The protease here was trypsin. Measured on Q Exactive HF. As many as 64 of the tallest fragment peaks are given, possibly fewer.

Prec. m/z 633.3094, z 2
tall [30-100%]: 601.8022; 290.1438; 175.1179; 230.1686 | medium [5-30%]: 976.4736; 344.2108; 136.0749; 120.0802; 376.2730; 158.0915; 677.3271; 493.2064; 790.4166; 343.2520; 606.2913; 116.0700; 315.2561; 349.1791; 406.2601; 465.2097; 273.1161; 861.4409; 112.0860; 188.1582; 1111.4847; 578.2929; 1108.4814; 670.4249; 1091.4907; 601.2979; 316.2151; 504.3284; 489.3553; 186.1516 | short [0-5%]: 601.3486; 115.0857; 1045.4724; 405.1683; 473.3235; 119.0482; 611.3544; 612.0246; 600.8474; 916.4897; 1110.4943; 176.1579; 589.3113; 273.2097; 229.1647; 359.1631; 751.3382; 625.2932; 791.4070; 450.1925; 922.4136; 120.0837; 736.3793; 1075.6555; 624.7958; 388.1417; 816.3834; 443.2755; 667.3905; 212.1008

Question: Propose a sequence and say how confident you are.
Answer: [+229.1629]-NC[+45.9877]LALADDR 99%

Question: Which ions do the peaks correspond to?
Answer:
290.1438: y2
175.1179: y1
230.1686: whole tag
976.4736: b7
344.2108: b1
158.0915: y1-NH3
677.3271: b4
493.2064: b2
790.4166: b5
606.2913: b3
465.2097: a2
273.1161: y2-NH3
861.4409: b6
112.0860: imm(R-NH3)
578.2929: a3
1091.4907: b8
316.2151: a1
405.1683: y3
625.2932: prec-NH3++ iso1
922.4136: y8
624.7958: prec-NH3++
388.1417: y3-NH3

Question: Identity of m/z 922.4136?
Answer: What appears at m/z 922.4136 is y8, namely the last 8 residues (CLALADDR), charge 1+.

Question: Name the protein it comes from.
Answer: Core histone macro-H2A.1 (Macroh2a1, Q9QZQ8, Mus musculus), residues 293 to 301; the same sequence is also encoded elsewhere (other genes: 1).

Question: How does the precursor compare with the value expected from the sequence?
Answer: Calculated m/z 633.3126 implies an error of -5.1 ppm.

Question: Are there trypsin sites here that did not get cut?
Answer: No missed sites.